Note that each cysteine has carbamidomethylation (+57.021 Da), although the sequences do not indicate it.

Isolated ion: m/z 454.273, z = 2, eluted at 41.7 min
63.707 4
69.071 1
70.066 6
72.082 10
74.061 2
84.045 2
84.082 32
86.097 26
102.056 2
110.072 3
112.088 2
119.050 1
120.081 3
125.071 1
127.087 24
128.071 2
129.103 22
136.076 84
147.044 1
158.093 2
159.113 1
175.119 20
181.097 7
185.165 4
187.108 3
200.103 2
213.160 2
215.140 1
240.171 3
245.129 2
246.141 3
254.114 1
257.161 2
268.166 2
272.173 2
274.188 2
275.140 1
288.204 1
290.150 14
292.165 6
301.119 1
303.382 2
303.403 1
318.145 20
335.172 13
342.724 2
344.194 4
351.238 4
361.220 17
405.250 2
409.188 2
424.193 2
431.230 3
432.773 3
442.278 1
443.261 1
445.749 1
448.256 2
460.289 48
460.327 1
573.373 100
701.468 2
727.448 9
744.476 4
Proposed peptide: YK[Carbamyl]IVSVR 90%
Elemental formula: C41H70N12O11
Monoisotopic mass: 906.5287 Da
Matched intensity: 68%
Bonds covered: 6 of 6
Protein match: UPF0179 protein MMP1679 (MMP1679, Q6LWN0)
Explained peaks:
63.707 4 ?
69.071 1 ?
70.066 6 ?
72.082 10 imm V
74.061 2 ?
84.045 2 ?
84.082 32 ?
86.097 26 imm L/I
102.056 2 ?
110.072 3 ?
112.088 2 imm R-NH3
119.050 1 ?
120.081 3 ?
125.071 1 ?
127.087 24 ?
128.071 2 ?
129.103 22 ?
136.076 84 imm Y
147.044 1 ?
158.093 2 y1-NH3
159.113 1 internal VS-CO
175.119 20 y1
181.097 7 ?
185.165 4 internal IV-CO
187.108 3 internal VS
200.103 2 ?
213.160 2 internal IV
215.140 1 ?
240.171 3 ?
245.129 2 ?
246.141 3 ?
254.114 1 ?
257.161 2 y2-NH3
268.166 2 ?
272.173 2 ?
274.188 2 y2
275.140 1 ?
288.204 1 ?
290.150 14 ?
292.165 6 ?
301.119 1 ?
303.382 2 ?
303.403 1 ?
318.145 20 b2-NH3
335.172 13 b2
342.724 2 ?
344.194 4 y3-NH3
351.238 4 ?
361.220 17 y3
405.250 2 ?
409.188 2 ?
424.193 2 ?
431.230 3 b3-NH3
432.773 3 ?
442.278 1 y4-H2O
443.261 1 y4-NH3
445.749 1 ?
448.256 2 b3
460.289 48 y4
460.327 1 ?
573.373 100 y5
701.468 2 ?
727.448 9 y6-NH3
744.476 4 y6

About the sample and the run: The biological source of the sample is Methanococcus maripaludis. Cell pellets lysed in urea/thiourea, reduced with DTT, alkylated with iodoacetamide, trypsin digested, ZipTip C18 desalted; nanoLC on Acclaim PepMap C18 with label-free DDA on a Q Exactive HF via NanoMate. The enzyme used for digestion was trypsin. How were the ions fragmented? By HCD.